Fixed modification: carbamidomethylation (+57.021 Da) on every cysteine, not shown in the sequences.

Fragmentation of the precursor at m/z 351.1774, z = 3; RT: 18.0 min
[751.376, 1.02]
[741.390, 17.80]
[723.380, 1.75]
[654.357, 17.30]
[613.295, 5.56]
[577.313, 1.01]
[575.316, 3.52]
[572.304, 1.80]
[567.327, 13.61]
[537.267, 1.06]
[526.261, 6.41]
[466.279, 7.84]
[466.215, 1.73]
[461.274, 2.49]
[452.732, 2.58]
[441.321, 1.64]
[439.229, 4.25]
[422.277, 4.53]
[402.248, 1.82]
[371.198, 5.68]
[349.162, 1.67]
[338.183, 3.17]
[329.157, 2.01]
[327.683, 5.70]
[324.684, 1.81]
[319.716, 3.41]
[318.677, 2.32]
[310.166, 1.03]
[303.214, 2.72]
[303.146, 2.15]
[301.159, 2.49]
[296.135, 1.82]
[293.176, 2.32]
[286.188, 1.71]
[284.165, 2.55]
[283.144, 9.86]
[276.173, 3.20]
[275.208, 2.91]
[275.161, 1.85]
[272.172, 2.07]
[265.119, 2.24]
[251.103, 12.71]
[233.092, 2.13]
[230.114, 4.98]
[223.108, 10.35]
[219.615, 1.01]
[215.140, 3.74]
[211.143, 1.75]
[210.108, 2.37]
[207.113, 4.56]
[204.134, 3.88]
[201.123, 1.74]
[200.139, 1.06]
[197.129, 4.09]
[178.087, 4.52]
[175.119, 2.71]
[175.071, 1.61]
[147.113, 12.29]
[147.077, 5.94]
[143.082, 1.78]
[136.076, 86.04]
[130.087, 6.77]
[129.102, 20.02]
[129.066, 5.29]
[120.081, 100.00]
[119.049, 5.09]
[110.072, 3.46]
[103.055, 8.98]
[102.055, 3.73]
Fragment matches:
- F immonium, 120.081
- y1-H2O, 129.102
- y1-NH3, 130.087
- Y immonium, 136.076
- internal SS-CO, 147.077
- y1, 147.113
- internal SS, 175.071
- internal YS-CO, 223.108
- internal YS-H2O, 233.092
- internal YS, 251.103
- internal TY, 265.119
- y4-H2O 2+, 275.161
- a2, 283.144
- y4 2+, 284.165
- y2-NH3, 286.188
- y2, 303.214
- y5-H2O 2+, 318.677
- y5 2+, 327.683
- y6 2+, 371.198
- y7 2+, 452.732
- y3, 466.279
- y4, 567.327
- y5, 654.357
- y6-H2O, 723.380
- y6, 741.390
Match: FYSSTYRK [firm]
Calculated monoisotopic mass: 1050.5134 Da; Precursor mass error: -2.9 ppm; Explained intensity: 73%; Cleavages seen: 7 of 7; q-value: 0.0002; Protein: Tetracycline resistance protein Tn5397 (tetM, Q188V1); Residues: 238-245; Organism: Clostridioides difficile; Measured neutral mass: 1050.510 Da; Stretches of unproven order: none

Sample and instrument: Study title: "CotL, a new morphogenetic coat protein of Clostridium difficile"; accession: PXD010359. The sample originates from Clostridioides difficile 630. Sample conditions: strain: 630; material: spores; extract: total spore proteins, urea 8 M. The digestion used trypsin. Mass spectrometer: Q Exactive HF. Fragmentation method: HCD.